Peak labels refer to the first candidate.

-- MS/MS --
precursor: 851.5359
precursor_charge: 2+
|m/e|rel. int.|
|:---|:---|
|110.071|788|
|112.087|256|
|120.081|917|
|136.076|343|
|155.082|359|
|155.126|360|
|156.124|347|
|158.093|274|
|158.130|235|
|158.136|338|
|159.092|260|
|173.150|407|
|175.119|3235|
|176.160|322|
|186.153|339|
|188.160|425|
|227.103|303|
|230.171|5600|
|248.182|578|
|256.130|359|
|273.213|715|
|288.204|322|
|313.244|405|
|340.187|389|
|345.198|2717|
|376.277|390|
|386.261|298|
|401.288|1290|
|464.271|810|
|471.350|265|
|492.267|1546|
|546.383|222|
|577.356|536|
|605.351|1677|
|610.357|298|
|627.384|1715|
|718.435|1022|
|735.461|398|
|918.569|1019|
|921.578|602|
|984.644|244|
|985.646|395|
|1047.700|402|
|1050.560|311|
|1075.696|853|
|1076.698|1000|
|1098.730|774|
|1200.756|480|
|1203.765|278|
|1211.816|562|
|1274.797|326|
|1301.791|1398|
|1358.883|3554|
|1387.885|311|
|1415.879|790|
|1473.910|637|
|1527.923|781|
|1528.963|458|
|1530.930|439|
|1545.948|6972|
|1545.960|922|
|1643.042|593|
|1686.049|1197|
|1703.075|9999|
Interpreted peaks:
m/z 175.119: y1 +R
m/z 288.204: y2 +L
m/z 401.288: y3 +L
m/z 627.384: y5 +PE
m/z 984.644: y6 +K(tmt)
m/z 345.198: b1 +(tmt)-D
m/z 492.267: b2 +F
m/z 605.351: b3 +L
m/z 718.435: b4 +L
m/z 1075.696: b5 +K(tmt)
m/z 1301.791: b7 +PE
m/z 158.093: y1-NH3
m/z 610.357: y5-NH3
m/z 464.271: a2
m/z 577.356: a3
m/z 1047.700: a5
m/z 340.187: internal PEL
m/z 112.087: imm R-NH3
m/z 120.081: imm F
m/z 230.171: whole tag
m/z 1076.698: b5 iso1
Peptide candidates:
#1 (tmt)-DFLLK(tmt)PELLR (prob. 0.99)
Modifications: a TMT 6/10/11-plex tag on the N-terminus and a TMT 6/10/11-plex tag on K5; Elemental formula: C75[13C]8H138N16[15N]2O19; Monoisotopic mass: 1701.0595 Da; Precursor mass error: -1.3 ppm; Intensity explained: 40%; Cleavages seen: 8 of 9; Observed mass: 1701.057 Da; Residues the ladder does not order: P6-E7

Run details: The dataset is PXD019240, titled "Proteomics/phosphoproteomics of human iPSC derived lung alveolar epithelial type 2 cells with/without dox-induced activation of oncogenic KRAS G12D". Taxon: Homo sapiens. The sample: strain: iPSC line with NKX2-1 GFP and SFTPC tdTomato reporters; material: iPSC-derived alveolar epithelial type 2 cells; genotype: doxycycline-inducible KRAS G12D in AAVS1; extract: whole proteome; tmt mix: doxycycline vs vehicle. Digestion enzyme: trypsin. The instrument in this experiment was Q Exactive HF-X. Peaks come from MaxQuant's processed lists, in which most multiply charged fragments are given as 1+.